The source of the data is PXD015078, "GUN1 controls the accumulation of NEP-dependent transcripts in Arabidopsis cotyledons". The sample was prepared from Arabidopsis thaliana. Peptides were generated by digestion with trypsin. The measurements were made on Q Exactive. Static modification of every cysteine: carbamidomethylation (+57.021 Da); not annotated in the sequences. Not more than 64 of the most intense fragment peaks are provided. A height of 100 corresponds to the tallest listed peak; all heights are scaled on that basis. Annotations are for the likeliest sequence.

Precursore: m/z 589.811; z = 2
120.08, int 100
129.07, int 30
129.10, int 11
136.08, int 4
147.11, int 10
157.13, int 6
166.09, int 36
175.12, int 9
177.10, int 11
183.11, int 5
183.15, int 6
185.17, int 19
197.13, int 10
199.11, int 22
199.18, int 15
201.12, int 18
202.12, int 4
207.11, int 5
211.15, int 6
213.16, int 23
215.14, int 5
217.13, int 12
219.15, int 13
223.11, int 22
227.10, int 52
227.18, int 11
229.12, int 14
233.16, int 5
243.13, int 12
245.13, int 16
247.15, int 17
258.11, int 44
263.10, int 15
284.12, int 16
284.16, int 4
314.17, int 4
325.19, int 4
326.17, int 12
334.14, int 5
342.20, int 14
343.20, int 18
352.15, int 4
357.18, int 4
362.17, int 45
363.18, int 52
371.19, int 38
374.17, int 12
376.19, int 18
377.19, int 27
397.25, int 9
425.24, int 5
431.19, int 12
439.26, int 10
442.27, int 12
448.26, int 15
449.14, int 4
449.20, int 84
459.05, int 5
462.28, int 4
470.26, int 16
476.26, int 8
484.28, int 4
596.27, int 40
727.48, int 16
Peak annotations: F immonium at 120.08 | b2+ at 129.07 | y1+ at 166.09 | y2+ at 223.11 | b3+ at 258.11 | internal PEG at 284.12 | internal AEL at 314.17 | y3-H2O+ at 334.14 | internal ELV at 342.20 | y3+ at 352.15 | b4+ at 371.19 | internal FPE at 374.17 | y4-H2O+ at 431.19 | a5+ at 442.27 | y4+ at 449.20 | b5+ at 470.26 | y5+ at 596.27
Top candidate: GAELVLFPEGF (99%)
PTMs: none
Elemental formula: C57H83N11O16
Matched intensity: 44%
Backbone bonds with an ion: 9 of 10
Observed mass: 1177.607 Da
Peptide ends: one end was not made by the enzyme
Stretches of unproven order: G1-A2